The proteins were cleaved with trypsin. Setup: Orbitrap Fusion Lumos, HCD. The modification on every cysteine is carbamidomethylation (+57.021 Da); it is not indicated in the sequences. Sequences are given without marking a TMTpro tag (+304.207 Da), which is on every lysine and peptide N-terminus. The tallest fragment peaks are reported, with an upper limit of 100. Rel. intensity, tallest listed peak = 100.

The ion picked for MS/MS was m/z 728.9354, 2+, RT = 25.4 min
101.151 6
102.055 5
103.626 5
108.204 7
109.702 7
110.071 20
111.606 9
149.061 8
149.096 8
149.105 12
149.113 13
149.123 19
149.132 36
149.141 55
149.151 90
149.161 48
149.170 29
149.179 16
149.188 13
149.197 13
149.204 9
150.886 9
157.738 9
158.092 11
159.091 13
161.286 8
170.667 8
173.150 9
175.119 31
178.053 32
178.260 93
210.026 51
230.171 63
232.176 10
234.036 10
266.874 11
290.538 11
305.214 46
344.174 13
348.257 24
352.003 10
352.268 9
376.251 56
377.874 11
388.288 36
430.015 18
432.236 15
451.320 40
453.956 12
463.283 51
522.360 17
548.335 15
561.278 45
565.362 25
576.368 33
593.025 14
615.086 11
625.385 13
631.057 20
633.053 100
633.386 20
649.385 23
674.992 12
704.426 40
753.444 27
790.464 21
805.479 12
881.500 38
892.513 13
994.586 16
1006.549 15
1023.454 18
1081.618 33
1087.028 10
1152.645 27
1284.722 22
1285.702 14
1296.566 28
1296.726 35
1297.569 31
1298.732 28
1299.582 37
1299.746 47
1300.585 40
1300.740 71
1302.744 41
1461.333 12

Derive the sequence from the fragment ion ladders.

Precursor m/z = 728.9354, charge = 2+, neutral mass = 1455.856 Da.

y ladder from the C-terminus, baseline water + proton = 19.018:
y1 451.320: +432.302 = K(+304.21)
y2 565.362: +114.042 = N
y4 753.444: +188.082 = maybe S + T; order not shown
y(n) 881.500: +128.056 = maybe Q, or A + G; order not shown
y(n) 994.586: +113.086 = L/I
y(n) 1081.618: +87.032 = S
Interval from the last y ion to the full peptide (MH+): 375.25 = A with the terminal +304.21

The b series goes from the N-terminus, and its starting value is a proton (1.007):
b1 376.251: +375.244 = A with the terminal +304.21
b2 463.283: +87.032 = S
b3 576.368: +113.085 = L/I
b4 633.386: +57.018 = G
b5 704.426: +71.040 = A
b6 805.479: +101.053 = T
b7 892.513: +87.034 = S
b8 1006.549: +114.036 = N
Delta mass, final b ion to full peptide (MH+ minus water): 432.30 = K(+304.21)

The sequence assigned to this spectrum is ASIGATSNK, and its computed mass is 1455.854 Da. The steps do not tell L from I, so the letters chosen there are not shown by the ladders.

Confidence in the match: 99%
Assigned peaks: 305.214 (tag ion), 348.257 (a1), 376.251 (b1), 451.320 (y1), 463.283 (b2), 548.335 (y2-17), 565.362 (y2), 576.368 (b3), 633.386 (b4), 704.426 (b5), 753.444 (y4), 805.479 (b6), 881.500 (y6), 892.513 (b7), 994.586 (y7), 1006.549 (b8), 1081.618 (y8)